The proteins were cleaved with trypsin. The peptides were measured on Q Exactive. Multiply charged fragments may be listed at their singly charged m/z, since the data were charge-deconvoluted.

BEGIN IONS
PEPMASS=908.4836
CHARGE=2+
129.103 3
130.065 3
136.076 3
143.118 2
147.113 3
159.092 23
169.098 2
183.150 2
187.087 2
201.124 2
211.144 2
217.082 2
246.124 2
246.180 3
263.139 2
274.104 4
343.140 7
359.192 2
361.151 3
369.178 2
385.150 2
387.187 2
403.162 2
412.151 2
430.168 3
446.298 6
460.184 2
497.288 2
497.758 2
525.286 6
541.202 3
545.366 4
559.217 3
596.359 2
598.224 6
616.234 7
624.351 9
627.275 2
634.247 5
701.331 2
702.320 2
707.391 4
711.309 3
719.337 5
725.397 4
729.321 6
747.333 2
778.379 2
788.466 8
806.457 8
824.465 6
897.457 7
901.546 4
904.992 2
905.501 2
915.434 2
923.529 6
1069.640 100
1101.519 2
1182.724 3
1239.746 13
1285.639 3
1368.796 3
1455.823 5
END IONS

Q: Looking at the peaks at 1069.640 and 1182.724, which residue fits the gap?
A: They sit 113.084 apart, and that matches leucine or isoleucine (L/I) (residue mass 113.084).

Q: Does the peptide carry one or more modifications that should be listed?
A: Nope.

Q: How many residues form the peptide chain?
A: The peptide has 17 residues.

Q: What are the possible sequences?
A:
  SSWSEGIPALGWVTVVK [near certain]

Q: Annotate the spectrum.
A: [(1069.64, "y10+"), (159.09, "W immonium"), (1239.75, "y12+"), (624.35, "internal PALGWV"), (788.47, "y7+"), (616.23, "b6-H2O+"), (343.14, "b3-H2O+"), (446.30, "y4+"), (729.32, "b7-H2O+"), (525.29, "internal PALGW"), (1455.82, "y14+"), (634.25, "b6+"), (719.34, "a7+"), (901.55, "y8+"), (274.10, "internal SEG"), (545.37, "y5+"), (430.17, "b4-H2O+"), (1182.72, "y11+"), (1368.80, "y13+"), (246.18, "y2+"), (361.15, "b3+"), (129.10, "y1-H2O+"), (147.11, "y1+"), (559.22, "b5-H2O+"), (217.08, "internal SE"), (201.12, "internal VT"), (747.33, "b7+"), (387.19, "internal SEGI"), (169.10, "internal PA"), (460.18, "internal WSEG"), (403.16, "internal WSE"), (211.14, "internal IP"), (385.15, "internal WSE-H2O"), (183.15, "internal IP-CO")]

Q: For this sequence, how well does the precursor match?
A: The calculated m/z comes out at 908.4856, for an error of -2.2 ppm.

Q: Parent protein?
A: Adenylyl cyclase-associated protein (NEMVEDRAFT_v1g161560, A7RQH5), residues 129 to 145.

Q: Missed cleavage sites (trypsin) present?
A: None were missed.

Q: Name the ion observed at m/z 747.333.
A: That's b7+ at m/z 747.333, in other words the first 7 residues (SSWSEGI), charge 1+.